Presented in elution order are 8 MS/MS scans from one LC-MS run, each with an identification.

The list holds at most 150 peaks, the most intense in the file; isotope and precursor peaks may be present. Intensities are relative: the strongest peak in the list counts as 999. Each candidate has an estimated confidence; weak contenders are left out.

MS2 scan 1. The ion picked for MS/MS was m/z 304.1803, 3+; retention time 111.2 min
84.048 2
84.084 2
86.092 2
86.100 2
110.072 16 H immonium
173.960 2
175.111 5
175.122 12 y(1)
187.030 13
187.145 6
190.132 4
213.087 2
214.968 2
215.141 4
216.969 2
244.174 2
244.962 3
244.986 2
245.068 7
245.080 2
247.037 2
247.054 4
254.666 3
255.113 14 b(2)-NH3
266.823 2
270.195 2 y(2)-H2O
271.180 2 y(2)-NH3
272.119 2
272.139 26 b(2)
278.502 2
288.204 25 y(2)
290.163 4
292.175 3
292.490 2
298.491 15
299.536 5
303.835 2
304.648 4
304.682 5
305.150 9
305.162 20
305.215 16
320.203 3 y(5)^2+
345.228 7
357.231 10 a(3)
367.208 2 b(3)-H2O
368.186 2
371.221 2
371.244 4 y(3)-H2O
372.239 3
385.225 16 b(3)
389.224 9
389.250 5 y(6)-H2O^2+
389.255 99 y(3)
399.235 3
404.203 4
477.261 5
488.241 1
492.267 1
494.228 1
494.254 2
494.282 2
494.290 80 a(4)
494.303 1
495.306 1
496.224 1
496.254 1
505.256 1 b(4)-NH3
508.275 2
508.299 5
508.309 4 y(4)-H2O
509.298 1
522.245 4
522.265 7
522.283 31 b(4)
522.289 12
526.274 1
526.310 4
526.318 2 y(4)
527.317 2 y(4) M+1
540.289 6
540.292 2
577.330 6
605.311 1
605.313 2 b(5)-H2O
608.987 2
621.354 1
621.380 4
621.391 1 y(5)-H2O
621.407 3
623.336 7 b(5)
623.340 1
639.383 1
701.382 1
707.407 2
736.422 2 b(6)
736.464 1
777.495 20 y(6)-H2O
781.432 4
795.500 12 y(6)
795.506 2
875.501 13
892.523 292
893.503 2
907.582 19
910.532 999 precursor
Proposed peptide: DRLHTIR, 99%
Formula: C38H67N15O11
Neutral mass: 909.519 Da

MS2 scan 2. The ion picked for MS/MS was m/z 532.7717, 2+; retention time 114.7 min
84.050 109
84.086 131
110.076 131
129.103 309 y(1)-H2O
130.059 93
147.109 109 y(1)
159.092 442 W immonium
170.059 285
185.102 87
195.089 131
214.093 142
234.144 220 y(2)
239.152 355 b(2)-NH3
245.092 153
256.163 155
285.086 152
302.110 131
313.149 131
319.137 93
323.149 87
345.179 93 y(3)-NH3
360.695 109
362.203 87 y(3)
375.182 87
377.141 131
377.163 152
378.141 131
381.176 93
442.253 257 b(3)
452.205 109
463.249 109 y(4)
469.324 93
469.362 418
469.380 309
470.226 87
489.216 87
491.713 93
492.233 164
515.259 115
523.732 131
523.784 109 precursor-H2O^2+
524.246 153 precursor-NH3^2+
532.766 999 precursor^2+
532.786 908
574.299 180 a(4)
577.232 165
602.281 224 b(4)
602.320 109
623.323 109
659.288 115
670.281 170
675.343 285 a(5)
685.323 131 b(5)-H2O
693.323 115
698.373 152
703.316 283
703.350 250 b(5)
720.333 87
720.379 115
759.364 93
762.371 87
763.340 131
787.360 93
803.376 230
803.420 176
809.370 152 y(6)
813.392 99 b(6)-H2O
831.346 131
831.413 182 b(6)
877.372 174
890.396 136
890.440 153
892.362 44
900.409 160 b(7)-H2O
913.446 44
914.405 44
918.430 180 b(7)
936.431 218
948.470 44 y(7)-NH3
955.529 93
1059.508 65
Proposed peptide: VRWC(cam)TQSK, 99%
Formula: C45H73N15O13S
Neutral mass: 1063.529 Da

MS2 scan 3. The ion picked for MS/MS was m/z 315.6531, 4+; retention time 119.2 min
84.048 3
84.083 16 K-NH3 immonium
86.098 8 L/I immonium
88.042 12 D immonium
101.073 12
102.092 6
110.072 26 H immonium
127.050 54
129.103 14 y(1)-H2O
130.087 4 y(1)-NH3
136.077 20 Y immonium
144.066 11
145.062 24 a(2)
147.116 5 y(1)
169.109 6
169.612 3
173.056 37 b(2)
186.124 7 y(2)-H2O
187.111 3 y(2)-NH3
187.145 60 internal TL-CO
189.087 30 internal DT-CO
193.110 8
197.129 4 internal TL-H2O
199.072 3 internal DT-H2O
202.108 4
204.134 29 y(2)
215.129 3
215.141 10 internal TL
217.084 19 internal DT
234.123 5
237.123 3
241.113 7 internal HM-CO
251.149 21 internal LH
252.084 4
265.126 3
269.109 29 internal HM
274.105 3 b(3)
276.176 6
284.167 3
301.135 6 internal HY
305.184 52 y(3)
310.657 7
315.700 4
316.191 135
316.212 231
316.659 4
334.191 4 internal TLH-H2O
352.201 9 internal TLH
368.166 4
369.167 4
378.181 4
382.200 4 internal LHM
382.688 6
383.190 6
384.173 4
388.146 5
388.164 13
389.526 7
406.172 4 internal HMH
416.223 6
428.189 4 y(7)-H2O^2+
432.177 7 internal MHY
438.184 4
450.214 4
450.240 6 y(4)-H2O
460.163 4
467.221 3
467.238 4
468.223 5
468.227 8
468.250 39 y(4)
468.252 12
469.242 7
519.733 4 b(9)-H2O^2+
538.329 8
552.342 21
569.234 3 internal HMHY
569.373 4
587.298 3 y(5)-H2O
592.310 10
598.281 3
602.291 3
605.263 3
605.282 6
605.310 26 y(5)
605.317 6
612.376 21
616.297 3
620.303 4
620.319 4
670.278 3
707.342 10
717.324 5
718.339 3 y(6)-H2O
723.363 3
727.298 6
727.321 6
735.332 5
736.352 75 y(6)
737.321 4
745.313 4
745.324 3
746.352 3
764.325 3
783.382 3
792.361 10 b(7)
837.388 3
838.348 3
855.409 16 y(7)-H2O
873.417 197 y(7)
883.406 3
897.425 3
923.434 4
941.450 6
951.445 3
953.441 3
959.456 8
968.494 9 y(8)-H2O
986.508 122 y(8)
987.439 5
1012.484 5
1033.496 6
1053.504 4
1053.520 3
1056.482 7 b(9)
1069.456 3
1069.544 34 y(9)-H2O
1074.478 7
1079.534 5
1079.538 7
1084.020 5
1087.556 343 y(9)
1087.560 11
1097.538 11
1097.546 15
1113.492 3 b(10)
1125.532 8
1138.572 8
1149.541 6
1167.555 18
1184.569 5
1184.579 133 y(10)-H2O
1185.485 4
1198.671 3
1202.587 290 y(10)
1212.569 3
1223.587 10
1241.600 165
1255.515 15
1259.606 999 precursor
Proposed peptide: GDTLHMHYTGK, 99%
Formula: C54H82N16O17S
Neutral mass: 1258.583 Da

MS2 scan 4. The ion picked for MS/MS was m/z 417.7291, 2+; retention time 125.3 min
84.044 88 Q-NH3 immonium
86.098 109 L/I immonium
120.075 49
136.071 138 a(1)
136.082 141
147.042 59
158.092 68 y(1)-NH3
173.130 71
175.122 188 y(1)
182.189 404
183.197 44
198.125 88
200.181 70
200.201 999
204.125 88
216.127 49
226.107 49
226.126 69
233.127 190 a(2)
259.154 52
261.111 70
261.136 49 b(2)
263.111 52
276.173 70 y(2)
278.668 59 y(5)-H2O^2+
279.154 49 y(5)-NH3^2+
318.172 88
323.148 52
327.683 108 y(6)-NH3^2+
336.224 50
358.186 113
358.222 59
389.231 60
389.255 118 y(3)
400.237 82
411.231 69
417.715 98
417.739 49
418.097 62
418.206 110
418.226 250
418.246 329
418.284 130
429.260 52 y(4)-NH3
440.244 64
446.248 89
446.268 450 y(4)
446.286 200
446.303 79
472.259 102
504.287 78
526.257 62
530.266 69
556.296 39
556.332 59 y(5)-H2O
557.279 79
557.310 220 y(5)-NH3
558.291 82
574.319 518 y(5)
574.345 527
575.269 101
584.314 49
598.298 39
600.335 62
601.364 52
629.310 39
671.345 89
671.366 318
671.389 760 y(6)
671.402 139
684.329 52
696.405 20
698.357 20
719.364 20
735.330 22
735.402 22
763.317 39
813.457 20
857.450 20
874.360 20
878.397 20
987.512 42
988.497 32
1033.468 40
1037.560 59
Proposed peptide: YPQGLTR, 99%
Formula: C37H59N11O11
Neutral mass: 833.444 Da

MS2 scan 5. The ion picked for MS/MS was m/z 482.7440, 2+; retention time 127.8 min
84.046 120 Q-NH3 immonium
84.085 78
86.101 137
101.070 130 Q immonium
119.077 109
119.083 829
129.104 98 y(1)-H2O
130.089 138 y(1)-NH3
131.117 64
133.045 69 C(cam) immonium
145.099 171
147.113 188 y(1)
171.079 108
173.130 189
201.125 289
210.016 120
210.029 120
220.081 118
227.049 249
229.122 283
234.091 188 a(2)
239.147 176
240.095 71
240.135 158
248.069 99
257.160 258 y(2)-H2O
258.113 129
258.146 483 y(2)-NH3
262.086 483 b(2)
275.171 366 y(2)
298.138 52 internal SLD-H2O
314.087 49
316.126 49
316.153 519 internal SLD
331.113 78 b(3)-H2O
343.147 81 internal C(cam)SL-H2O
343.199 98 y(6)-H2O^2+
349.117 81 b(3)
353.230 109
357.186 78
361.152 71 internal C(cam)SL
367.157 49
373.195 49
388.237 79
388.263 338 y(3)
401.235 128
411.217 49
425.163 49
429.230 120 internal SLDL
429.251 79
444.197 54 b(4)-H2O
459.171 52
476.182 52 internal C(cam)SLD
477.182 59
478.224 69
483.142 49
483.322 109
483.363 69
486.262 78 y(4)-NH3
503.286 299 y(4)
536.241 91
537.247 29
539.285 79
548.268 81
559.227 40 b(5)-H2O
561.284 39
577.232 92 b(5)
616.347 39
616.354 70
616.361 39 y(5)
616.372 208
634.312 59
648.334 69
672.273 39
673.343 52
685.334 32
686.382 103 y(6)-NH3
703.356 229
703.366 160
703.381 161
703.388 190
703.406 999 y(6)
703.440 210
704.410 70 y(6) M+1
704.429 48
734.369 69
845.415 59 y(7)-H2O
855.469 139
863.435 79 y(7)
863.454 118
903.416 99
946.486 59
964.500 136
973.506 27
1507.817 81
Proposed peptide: TC(cam)SLDLQK, 99%
Formula: C39H69N11O15S
Neutral mass: 963.473 Da

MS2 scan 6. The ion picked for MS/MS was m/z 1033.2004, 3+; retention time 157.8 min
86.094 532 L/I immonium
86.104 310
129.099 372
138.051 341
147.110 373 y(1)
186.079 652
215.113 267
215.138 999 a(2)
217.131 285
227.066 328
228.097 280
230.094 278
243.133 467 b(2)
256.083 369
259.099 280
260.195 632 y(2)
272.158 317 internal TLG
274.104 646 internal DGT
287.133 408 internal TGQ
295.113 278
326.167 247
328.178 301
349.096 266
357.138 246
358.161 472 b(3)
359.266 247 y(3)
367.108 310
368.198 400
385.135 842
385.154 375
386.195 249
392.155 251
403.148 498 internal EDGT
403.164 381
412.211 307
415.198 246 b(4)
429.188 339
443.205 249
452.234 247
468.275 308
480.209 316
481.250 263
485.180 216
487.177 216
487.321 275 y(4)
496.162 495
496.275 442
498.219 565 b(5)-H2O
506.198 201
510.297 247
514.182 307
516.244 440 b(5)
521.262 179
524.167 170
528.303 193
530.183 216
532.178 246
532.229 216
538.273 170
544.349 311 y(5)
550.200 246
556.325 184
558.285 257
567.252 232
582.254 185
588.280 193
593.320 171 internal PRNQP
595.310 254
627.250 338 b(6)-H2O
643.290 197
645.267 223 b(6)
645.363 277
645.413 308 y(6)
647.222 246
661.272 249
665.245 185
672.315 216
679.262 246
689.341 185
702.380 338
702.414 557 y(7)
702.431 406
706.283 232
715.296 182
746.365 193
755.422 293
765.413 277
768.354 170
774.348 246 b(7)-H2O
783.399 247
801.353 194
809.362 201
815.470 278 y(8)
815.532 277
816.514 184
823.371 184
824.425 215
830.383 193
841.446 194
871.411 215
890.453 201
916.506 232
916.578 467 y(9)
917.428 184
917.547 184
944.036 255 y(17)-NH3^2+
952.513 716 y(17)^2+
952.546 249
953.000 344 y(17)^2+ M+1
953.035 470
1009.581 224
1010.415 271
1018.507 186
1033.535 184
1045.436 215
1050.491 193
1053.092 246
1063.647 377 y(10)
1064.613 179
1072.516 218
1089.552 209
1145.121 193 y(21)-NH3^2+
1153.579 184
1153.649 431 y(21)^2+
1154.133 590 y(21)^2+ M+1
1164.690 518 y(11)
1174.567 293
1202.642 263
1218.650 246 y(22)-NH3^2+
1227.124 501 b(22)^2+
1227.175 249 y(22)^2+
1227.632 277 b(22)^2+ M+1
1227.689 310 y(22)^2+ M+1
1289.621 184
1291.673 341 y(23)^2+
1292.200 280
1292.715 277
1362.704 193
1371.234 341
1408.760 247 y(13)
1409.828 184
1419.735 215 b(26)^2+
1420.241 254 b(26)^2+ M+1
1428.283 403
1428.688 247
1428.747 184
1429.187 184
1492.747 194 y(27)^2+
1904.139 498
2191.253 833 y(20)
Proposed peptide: LEDGTEFDSSIPRNQPFTFTLGTGQVIK, 90%
Formula: C138H213N35O46
Neutral mass: 3096.579 Da

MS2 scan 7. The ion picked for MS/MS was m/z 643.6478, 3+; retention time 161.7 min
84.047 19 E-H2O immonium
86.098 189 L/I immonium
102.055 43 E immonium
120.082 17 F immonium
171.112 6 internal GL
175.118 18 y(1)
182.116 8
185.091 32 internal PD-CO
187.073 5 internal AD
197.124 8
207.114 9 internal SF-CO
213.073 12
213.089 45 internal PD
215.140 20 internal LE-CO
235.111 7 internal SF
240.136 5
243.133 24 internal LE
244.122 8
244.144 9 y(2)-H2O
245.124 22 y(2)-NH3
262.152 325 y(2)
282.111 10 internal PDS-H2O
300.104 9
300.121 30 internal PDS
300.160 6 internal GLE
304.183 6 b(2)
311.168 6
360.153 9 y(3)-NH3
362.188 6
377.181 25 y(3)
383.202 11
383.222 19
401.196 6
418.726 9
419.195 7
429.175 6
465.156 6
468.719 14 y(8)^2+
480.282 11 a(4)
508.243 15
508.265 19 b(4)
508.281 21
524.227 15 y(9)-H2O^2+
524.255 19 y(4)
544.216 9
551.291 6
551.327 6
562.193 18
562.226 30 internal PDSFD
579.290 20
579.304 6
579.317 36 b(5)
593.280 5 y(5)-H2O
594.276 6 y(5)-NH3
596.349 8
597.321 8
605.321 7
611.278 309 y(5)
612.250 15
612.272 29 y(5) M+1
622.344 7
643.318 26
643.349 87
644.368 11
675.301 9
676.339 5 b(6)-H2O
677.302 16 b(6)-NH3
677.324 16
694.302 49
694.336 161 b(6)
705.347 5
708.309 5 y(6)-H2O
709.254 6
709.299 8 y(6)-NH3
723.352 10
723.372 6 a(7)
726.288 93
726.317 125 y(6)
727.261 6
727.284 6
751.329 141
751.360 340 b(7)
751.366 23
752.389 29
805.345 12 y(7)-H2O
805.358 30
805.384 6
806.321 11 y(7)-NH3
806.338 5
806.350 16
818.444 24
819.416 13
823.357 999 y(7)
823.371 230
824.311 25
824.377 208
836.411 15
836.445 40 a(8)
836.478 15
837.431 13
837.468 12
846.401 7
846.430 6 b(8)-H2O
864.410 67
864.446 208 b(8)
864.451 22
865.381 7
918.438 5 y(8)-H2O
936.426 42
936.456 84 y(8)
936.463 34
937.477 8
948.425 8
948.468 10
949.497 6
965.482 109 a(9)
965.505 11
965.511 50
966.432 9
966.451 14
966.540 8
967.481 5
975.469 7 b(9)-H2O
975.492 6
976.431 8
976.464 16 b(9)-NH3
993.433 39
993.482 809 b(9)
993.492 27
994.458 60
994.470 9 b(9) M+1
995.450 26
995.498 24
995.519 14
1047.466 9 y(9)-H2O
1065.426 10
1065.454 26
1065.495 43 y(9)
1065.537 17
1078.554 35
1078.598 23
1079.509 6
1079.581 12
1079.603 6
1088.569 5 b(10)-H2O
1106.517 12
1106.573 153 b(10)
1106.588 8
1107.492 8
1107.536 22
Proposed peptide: RFGFADGLELPDSFDSR, 99%
Formula: C86H125N23O28
Neutral mass: 1927.922 Da

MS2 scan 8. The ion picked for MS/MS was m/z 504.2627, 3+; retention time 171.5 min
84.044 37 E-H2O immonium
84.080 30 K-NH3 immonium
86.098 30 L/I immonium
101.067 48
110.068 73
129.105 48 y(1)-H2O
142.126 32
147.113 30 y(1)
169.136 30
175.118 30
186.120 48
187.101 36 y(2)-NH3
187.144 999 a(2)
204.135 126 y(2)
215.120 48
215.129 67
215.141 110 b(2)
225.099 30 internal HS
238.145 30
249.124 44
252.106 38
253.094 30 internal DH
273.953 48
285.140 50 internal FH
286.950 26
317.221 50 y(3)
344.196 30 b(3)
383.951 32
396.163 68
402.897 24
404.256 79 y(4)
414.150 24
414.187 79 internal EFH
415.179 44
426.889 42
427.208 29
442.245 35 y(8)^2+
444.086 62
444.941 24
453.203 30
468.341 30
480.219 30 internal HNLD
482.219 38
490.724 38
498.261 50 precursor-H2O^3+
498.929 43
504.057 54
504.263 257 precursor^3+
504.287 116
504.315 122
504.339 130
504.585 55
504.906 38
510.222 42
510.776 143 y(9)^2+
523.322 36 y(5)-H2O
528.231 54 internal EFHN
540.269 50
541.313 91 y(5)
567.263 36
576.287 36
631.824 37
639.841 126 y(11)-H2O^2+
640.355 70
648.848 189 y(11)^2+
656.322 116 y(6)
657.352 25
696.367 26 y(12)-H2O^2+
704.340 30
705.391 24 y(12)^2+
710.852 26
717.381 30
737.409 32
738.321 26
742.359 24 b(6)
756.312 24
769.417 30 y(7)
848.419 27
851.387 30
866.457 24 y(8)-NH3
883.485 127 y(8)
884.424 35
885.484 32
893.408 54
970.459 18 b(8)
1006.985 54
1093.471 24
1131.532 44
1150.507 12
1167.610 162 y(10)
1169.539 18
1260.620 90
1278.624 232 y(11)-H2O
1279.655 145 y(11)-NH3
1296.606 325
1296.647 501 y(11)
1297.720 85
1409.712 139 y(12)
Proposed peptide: TIEFHNLDHSLGK, 99%
Formula: C67H103N19O21
Neutral mass: 1509.766 Da

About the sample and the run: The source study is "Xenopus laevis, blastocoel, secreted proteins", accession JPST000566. Taxon: Xenopus laevis. Proteome analysis of blastocoel fluid from Xenopus laevis embryos to identify secreted proteins, using sensitive nanoLC-MS/MS with miniaturized spray columns. NanoLC-MS/MS with miniaturized spray columns on Orbitrap Fusion Lumos, TripleTOF 5600 or Q Exactive. Protein cleavage by trypsin.